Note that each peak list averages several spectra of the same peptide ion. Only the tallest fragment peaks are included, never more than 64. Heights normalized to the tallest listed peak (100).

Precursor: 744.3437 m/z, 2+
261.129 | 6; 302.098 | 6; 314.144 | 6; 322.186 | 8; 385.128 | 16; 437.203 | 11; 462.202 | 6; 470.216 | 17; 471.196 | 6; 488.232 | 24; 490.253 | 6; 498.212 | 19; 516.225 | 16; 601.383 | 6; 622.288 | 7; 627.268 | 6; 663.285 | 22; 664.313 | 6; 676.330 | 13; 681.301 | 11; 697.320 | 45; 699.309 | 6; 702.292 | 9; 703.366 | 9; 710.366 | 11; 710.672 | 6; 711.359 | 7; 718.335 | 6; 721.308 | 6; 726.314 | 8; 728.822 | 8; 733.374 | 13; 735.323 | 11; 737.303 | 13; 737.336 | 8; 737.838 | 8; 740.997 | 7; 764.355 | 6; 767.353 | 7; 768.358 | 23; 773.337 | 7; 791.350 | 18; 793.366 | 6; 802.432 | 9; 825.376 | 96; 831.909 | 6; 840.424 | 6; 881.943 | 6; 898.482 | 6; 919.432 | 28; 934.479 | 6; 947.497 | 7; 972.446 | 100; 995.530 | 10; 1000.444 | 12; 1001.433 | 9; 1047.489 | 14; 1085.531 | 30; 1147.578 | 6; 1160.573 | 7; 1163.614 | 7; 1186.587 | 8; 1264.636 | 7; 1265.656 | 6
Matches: {"DGETLFGAPYDFR": "near certain, 99%"}
Elemental formula: C68H94N16O22; Monoisotopic mass: 1486.6729 Da; Matched intensity: 55%; Residues whose order the peaks leave open: D1-E3, P9-Y10, F12-R13
Interpreted peaks:
* 322.19 = y(2)
* 437.20 = y(3)
* 697.32 = y(5)
* 768.36 = y(6)
* 825.38 = y(7)
* 972.45 = y(8)
* 1085.53 = y(9)
* 1186.59 = y(10)
* 302.10 = b(3)
* 516.23 = b(5)
* 663.29 = b(6)
* 791.35 = b(8)
* 385.13 = b(4)-H2O
* 498.21 = b(5)-H2O
* 702.29 = b(7)-H2O
* 773.34 = b(8)-H2O
* 488.23 = a(5)
* 735.32 = precursor-H2O 2+

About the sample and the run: Organism: Zea mays. Fragmentation | CID.